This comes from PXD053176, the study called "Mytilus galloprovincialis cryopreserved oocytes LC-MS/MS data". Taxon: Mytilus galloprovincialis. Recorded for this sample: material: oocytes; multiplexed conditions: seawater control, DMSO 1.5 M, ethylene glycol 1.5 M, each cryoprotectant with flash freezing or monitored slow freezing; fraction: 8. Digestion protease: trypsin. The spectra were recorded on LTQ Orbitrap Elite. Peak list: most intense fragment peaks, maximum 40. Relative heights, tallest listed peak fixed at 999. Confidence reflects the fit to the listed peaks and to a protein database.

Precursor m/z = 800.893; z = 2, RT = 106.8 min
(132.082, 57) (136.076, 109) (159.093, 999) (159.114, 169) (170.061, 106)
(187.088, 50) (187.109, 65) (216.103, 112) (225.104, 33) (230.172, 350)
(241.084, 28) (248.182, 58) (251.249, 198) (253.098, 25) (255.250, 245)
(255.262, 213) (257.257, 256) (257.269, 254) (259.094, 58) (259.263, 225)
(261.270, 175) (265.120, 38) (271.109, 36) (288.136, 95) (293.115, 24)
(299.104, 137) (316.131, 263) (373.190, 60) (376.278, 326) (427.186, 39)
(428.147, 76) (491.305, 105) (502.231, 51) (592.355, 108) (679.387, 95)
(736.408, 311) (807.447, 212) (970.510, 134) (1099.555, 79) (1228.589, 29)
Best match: SVWEEYAGSTDK(+229.16)
Confidence: 99%
Backbone bonds with an ion: 10 of 11
Source protein: Vitellogenin (MGAL_10B083961, A0A8B6F3S5)
Protein positions: 395-406
Protein's organism: Mytilus galloprovincialis
Residues the ladder does not order: S1-V2
Annotation:
(132.082, 57)(n/a) (136.076, 109)(imm Y) (159.093, 999)(imm W) (159.114, 169)(a(2)) (170.061, 106)(n/a)
(187.088, 50)(n/a) (187.109, 65)(b(2)) (216.103, 112)(n/a) (225.104, 33)(n/a) (230.172, 350)(tag ion)
(241.084, 28)(EE-H2O internal) (248.182, 58)(n/a) (251.249, 198)(n/a) (253.098, 25)(n/a) (255.250, 245)(n/a)
(255.262, 213)(n/a) (257.257, 256)(n/a) (257.269, 254)(n/a) (259.094, 58)(EE internal) (259.263, 225)(n/a)
(261.270, 175)(n/a) (265.120, 38)(EY-CO internal) (271.109, 36)(n/a) (288.136, 95)(WE-CO internal) (293.115, 24)(EY internal)
(299.104, 137)(n/a) (316.131, 263)(WE internal) (373.190, 60)(b(3)) (376.278, 326)(y(1)) (427.186, 39)(n/a)
(428.147, 76)(n/a) (491.305, 105)(y(2)) (502.231, 51)(b(4)) (592.355, 108)(y(3)) (679.387, 95)(y(4))
(736.408, 311)(y(5)) (807.447, 212)(y(6)) (970.510, 134)(y(7)) (1099.555, 79)(y(8)) (1228.589, 29)(y(9))